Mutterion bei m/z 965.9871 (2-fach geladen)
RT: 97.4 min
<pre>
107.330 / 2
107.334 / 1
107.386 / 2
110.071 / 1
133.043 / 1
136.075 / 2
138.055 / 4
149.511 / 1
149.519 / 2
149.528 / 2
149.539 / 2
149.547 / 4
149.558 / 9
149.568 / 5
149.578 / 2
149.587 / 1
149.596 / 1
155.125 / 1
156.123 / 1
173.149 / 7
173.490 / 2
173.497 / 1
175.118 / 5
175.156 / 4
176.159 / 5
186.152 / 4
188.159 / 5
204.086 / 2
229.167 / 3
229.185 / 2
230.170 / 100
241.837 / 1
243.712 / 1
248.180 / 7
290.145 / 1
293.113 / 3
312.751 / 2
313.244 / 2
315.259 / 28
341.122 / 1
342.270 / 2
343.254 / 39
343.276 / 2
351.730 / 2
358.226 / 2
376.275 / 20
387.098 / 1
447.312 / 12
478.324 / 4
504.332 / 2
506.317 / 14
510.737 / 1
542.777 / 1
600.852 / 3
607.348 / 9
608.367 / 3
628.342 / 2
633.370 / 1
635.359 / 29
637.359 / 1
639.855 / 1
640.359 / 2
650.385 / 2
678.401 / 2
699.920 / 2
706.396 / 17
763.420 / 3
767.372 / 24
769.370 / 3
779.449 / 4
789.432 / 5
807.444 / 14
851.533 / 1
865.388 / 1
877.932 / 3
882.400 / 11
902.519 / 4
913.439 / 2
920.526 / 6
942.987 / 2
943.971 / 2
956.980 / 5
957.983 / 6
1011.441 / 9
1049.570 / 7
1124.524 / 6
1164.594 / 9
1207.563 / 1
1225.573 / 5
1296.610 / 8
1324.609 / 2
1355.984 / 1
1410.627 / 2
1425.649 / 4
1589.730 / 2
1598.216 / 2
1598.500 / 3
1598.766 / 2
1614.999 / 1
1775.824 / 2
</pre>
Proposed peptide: (tmt)-IYEATLEDC(cam)C(cam)AK(tmt) [possible, 50%]; (tmt)-LYEATLEDC(cam)C(cam)AK(tmt) [possible, 50%]
Precursor neutral mass: 1929.960 Da
Ions assigned, taking the likeliest candidate:
ion	m/z
imm C(cam)	133.043
imm Y	136.075
tag ion	230.170
internal YE	293.113
a1+	315.259
b1+	343.254
y1+	376.275
y2+	447.312
a2+	478.324
b2+	506.317
y3+	607.348
b3+	635.359
a4+	678.401
b4+	706.396
y4+	767.372
a5+	779.449
b5-H2O+	789.432
b5+	807.444
y5+	882.400
b6-H2O+	902.519
b6+	920.526
parent-H2O++	956.980
y6+	1011.441
b7+	1049.570
y7+	1124.524
b8+	1164.594
y8-H2O+	1207.563
y8+	1225.573
y9+	1296.610
y10+	1425.649

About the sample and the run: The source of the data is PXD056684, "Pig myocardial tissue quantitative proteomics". This sample is of Sus scrofa domesticus origin. Sample conditions: strain: Large White; material: myocardial tissue. Proteins were subjected to digestion with trypsin. Mass spectrometer Orbitrap Fusion, fragmentation HCD.